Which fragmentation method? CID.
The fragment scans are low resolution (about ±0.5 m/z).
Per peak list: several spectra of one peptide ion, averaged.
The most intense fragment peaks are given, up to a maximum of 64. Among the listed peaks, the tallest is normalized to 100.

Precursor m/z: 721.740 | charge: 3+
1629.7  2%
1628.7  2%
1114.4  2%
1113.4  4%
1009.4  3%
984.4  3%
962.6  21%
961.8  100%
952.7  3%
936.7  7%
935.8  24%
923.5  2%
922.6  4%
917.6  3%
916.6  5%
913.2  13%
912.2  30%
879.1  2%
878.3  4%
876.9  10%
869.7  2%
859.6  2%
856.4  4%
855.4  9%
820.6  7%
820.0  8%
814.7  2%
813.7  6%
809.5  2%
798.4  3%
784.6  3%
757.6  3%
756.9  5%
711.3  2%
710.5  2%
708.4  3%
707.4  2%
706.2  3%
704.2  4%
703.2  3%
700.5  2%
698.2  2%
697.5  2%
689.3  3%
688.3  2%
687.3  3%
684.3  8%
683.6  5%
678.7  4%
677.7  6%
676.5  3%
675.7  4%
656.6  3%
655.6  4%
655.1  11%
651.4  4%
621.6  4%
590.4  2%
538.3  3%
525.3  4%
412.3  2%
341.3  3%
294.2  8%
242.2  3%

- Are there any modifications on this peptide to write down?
  No.

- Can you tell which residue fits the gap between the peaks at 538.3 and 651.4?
  Gap: 113.1 | Match: leucine or isoleucine (L/I) | Residue mass: 113.1

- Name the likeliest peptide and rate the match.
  {"LKVAIANVLKEEGFIEDFK": 0.99}

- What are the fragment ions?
  294.2 is y2; 538.3 is y4; 651.4 is y5; 798.4 is y6; 855.4 is y7; 984.4 is y8; 1113.4 is y9; 621.6 is y10^2; 784.6 is y13^2; 820.0 is y14^2; 876.9 is y15^2; 912.2 is y16^2; 961.8 is y17^2; 684.3 is y18^3; 242.2 is b2; 341.3 is b3; 412.3 is b4; 525.3 is b5; 710.5 is b7; 809.5 is b8; 922.6 is b9; 590.4 is b11^2; 655.1 is b12^2; 683.6 is b13^2; 756.9 is b14^2; 813.7 is b15^2; 935.8 is b17^2; 856.4 is y7+i; 923.5 is b9+i; 1114.4 is y9+i

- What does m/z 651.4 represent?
  The peak at m/z 651.4 comes from y5, that is, the last 5 residues (IEDFK), charge 1+.

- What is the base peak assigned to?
  The peak at m/z 961.8 is y17^2: the last 17 residues (VAIANVLKEEGFIEDFK), charge 2+.

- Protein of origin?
  Small ribosomal subunit protein uS8 (rpsH, P0A7W7), residues 32 to 50.

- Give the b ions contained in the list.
  b2, b3, b4, b5, b7, b8, b9, b11, b12, b13, b14, b15 and b17.